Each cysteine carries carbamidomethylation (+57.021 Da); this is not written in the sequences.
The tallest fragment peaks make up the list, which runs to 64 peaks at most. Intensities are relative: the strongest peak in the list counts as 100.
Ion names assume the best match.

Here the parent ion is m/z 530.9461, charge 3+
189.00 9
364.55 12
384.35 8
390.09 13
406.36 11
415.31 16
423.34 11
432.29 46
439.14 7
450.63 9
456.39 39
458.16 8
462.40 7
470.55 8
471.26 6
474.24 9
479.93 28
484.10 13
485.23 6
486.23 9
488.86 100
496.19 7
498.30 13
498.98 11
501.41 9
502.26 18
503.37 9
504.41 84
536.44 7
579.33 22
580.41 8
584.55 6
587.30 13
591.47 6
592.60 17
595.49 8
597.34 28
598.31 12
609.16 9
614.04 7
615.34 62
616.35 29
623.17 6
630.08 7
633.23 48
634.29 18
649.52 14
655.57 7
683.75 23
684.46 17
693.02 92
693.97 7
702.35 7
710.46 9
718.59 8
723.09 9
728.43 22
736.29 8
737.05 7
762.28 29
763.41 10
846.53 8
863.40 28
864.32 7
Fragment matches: y3 +NEK = 390.09, y5 +NE = 633.23, y6 +E = 762.28, y7 +T = 863.40, y7^2 = 432.29, y8^2 +L = 488.86, y12^2 = 702.35, b2 +TS = 189.00, b5 +SLL = 502.26, b6 +I = 615.34, b7 +L = 728.43, b8^2 +T = 415.31, b13^2 = 723.09, y7-H2O^2 = 423.34, y12-H2O^2 = 693.02, b6-H2O = 597.34, b7-H2O = 710.46, b8-H2O^2 = 406.36, a5 = 474.24, a6 = 587.30, b9^2 or y8-H2O^2 = 479.93, b12-H2O^2 or y11-H2O^2 = 649.52, b6-H2O 13C = 598.31, b6 13C = 616.35, y5 13C = 634.29, y6 13C = 763.41, y7 13C = 864.32
Top hit: TSSLLILTENENEK
Posterior probability: 0.99
Mods: none; Formula: C67H115N17O27; Theoretical neutral mass: 1589.8148 Da; Precursor error: +1.0 ppm

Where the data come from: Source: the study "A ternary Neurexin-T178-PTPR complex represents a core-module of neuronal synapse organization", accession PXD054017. Species in the dataset: Mus musculus and Rattus norvegicus. Recorded for this sample: material: brain membrane fraction; treatment: affinity purification with anti-XKR6; method: Orbitrap Elite, CID top10. Peptides were generated by digestion with trypsin. Fragments were measured at unit resolution, so match them within 0.5 m/z.